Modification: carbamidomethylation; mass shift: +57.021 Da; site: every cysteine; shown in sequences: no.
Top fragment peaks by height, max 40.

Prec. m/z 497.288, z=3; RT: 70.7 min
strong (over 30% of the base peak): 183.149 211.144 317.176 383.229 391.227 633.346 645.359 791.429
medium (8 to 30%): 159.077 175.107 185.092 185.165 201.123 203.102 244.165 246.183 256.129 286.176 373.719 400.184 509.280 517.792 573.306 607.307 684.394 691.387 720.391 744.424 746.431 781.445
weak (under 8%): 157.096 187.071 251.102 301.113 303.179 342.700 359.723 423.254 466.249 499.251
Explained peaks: 633.35 b5 | 317.18 b5^2+ | 645.36 y6 | 746.43 b6 | 373.72 b6^2+ | 744.42 y7 | 573.31 b10^2+ | 400.18 int. VGDQ | 246.18 y2 | 509.28 b9^2+ | 423.25 b7^2+ | 301.11 int. GDQ
Suggested sequence: HRPIEIVGDQVVK, near certain, 99%
Molecular formula: C66H112N20O19
Monoisotopic mass: 1488.8413 Da
Matched intensity: 32%
Backbone bonds with an ion: 6 of 12
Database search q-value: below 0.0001
Order taken from the database: H1-E5, G8-D9, V12-K13

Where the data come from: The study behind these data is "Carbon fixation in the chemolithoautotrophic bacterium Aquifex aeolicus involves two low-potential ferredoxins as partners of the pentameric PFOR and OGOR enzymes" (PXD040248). The biological material was derived from Aquifex aeolicus. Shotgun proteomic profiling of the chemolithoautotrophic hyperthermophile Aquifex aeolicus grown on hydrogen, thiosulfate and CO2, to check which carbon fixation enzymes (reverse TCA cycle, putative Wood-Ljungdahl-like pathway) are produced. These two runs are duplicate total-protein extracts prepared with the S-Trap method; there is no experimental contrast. Experimental condition: strain: VF5; material: cells; medium: SME mineral medium with thiosulfate under H2/CO2; time: late exponential phase; extract: total protein extract (5% SDS), S-Trap digestion. Proteins were proteolysed with trypsin. The spectra come from Q Exactive, and fragmentation was by HCD.